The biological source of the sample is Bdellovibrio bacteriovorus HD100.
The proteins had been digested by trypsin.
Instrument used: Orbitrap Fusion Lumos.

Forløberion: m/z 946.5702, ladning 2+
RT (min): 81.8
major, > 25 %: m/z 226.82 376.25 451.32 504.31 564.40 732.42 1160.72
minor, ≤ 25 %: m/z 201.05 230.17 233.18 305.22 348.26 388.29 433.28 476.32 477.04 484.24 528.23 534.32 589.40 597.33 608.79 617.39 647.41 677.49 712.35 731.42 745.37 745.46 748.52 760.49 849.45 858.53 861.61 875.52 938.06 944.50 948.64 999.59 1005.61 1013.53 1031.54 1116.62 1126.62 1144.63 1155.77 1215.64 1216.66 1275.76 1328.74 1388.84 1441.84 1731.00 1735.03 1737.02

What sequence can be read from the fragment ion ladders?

The precursor at m/z 946.5702, charge 2+, has a neutral mass of 1891.126 Da.

Take water plus a proton (19.018) as the start and read the y series from the C-terminus:
y1 451.32: +432.30 = K(+304.21)
y2 564.40: +113.08 = L/I
y3 677.49: +113.09 = L/I
y4 748.52: +71.03 = A
y5 861.61: +113.09 = L/I
y6 948.64: +87.03 = S
y8 1160.72: +212.08 = a gap that could be D + P
y9 1275.76: +115.04 = D
y10 1388.84: +113.08 = L/I
From the end of the y ladder to the whole peptide (MH+): 503.29 = a gap that could be A + Q, after taking off the terminal +304.21

b series, N-terminal residue first, counted from a proton (1.007):
b1 376.25: +375.24 = A with the terminal +304.21
b2 504.31: +128.06 = Q
b3 617.39: +113.08 = L/I
b4 732.42: +115.03 = D
b6 944.50: +212.08 = a gap that could be D + P
b7 1031.54: +87.04 = S
b8 1144.63: +113.09 = L/I
b10 1328.74: +184.11 = a gap that could be A + L/I
From the end of the b ladder to the whole peptide (MH+, less water): 545.38 = a gap that could be K(+304.21) + L/I

Reading, N- to C-terminus: [TMTpro]-AQLD<gap 212.08>SLALLK[TMTpro] (unresolved stretches are given as masses). L stands for leucine or isoleucine, which have the same mass.

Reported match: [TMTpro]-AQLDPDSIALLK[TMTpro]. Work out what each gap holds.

PD accounts for the 212.08 gap (calc. 212.080).
Total: 1891.128 Da calculated, 1891.126 Da from the precursor.

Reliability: 0.99
Annotation: tag ion = 305.22, a1 = 348.26, b1 = 376.25, y1 = 451.32, a2 = 476.32, int(PDSIA) = 484.24, b2 = 504.31, y2 = 564.40, a3 = 589.40, int(PDSIAL) = 597.33, b3 = 617.39, y3 = 677.49, b4 = 732.42, y4 = 748.52, y5 = 861.61, precursor-NH3²⁺ = 938.06, b6 = 944.50, y6 = 948.64, b7-H2O = 1013.53, b7 = 1031.54, a8 = 1116.62, b8-H2O = 1126.62, b8 = 1144.63, y8 = 1160.72, b9 = 1215.64, y9 = 1275.76, b10 = 1328.74, y10 = 1388.84